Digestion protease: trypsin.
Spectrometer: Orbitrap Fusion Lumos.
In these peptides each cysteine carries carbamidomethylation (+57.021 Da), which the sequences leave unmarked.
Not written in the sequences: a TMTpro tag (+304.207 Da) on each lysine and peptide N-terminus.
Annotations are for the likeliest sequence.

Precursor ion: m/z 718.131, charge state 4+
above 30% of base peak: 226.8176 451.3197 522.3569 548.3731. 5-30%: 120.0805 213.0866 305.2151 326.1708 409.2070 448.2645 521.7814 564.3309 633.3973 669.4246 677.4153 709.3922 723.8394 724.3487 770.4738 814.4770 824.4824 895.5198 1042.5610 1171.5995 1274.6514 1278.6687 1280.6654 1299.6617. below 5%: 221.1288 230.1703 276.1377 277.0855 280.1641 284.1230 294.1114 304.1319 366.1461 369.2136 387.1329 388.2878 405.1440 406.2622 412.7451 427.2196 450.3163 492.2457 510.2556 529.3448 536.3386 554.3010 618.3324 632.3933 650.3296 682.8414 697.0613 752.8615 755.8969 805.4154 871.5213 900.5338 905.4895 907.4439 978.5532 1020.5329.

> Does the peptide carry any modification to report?
Yes, the peptide is modified: oxidation on M7 and oxidation on M10.

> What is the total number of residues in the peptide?
Number of residues: 21.

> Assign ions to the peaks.
| m/z | ion |
|---|---|
| 120.0805 | immonium F |
| 213.0866 | int(PD) |
| 277.0855 | int(M[Oxidation]E) |
| 284.1230 | int(APD) |
| 304.1319 | int(M[Oxidation]GV) |
| 305.2151 | tag ion |
| 326.1708 | int(PDL) |
| 366.1461 | int(FAM[Oxidation]) |
| 387.1329 | int(M[Oxidation]EQ-H2O) |
| 405.1440 | int(M[Oxidation]EQ) |
| 406.2622 | b1+ |
| 427.2196 | int(PDLT) |
| 451.3197 | y1+ |
| 522.3569 | y2+ |
| 536.3386 | a3+ |
| 564.3309 | b3+ |
| 669.4246 | y3+ |
| 677.4153 | b4+ |
| 770.4738 | y4+ |
| 824.4824 | b5+ |
| 871.5213 | y5+ |
| 895.5198 | b6+ |
| 978.5532 | b7-CH4SO+ |
| 1042.5610 | b7+ |
| 1171.5995 | b8+ |
| 1299.6617 | b9+ |

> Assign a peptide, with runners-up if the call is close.
TGTLFAM[Oxidation]EQM[Oxidation]GVAPDLTTFAK
P(correct): 99%
Competing matches: none

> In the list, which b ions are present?
b1, b3, b4, b5, b6, b7, b8 and b9.

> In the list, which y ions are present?
y1, y2, y3, y4 and y5.

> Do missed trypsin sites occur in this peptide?
No, none.

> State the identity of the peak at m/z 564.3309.
Peak at m/z 564.3309, assigned b3+: the first 3 residues (TGT), charge 1+.